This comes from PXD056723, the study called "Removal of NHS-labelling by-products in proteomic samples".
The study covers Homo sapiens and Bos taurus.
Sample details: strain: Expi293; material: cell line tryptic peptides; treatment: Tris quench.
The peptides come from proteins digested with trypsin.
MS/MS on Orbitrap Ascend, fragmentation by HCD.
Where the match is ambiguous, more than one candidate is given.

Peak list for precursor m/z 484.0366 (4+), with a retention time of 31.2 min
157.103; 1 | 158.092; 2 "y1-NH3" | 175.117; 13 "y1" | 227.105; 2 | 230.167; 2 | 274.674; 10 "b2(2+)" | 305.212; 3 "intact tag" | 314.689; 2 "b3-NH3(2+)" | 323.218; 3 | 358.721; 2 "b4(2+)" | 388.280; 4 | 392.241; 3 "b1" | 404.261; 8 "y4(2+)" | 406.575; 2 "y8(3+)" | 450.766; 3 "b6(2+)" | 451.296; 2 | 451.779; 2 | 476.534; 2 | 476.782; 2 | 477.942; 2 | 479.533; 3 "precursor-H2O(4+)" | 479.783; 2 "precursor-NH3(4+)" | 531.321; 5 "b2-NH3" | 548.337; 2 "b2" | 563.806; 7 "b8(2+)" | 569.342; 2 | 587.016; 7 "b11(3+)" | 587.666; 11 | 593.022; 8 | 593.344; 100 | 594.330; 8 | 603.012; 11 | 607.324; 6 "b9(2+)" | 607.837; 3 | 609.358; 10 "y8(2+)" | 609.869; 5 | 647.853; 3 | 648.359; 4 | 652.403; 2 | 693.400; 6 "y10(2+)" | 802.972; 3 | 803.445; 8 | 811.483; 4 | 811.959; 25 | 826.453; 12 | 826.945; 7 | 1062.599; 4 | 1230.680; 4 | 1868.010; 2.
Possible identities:
1. (+304.21)-SRPAPSPESIK(+304.21)R (0.99)
Theoretical neutral mass: 1932.1402 Da | Precursor error: -11.8 ppm | Bond coverage: 7 of 11